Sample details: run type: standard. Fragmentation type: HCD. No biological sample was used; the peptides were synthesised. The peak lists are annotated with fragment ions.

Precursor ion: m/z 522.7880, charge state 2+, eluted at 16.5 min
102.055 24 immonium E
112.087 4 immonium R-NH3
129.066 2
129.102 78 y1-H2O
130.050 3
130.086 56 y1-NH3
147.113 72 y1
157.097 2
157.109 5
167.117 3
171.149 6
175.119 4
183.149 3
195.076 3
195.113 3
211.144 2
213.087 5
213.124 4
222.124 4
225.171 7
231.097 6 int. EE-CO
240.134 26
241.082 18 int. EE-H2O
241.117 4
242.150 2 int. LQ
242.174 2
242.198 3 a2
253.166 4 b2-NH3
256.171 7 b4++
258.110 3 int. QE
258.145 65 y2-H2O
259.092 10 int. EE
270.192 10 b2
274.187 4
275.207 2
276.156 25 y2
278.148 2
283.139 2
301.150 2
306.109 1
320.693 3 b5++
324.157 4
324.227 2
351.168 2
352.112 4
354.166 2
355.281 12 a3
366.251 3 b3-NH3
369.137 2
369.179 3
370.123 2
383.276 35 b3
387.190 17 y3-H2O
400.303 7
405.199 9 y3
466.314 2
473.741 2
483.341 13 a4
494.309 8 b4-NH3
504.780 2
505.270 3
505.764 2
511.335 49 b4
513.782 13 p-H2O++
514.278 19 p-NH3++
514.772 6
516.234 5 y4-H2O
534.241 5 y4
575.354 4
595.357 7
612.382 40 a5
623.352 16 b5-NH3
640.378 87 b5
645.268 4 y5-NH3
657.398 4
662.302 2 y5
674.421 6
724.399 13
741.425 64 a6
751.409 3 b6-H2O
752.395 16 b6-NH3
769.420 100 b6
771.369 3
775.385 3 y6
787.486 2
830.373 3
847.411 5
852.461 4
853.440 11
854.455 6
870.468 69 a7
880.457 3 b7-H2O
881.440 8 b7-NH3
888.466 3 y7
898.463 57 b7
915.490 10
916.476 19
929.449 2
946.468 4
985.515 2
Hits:
1. RLLQEEEK (0.99)
Molecular formula: C44H77N13O16 | Calculated monoisotopic mass: 1043.5611 Da | Backbone bonds with an ion: 7 of 7 | Neutral mass: 1043.561 Da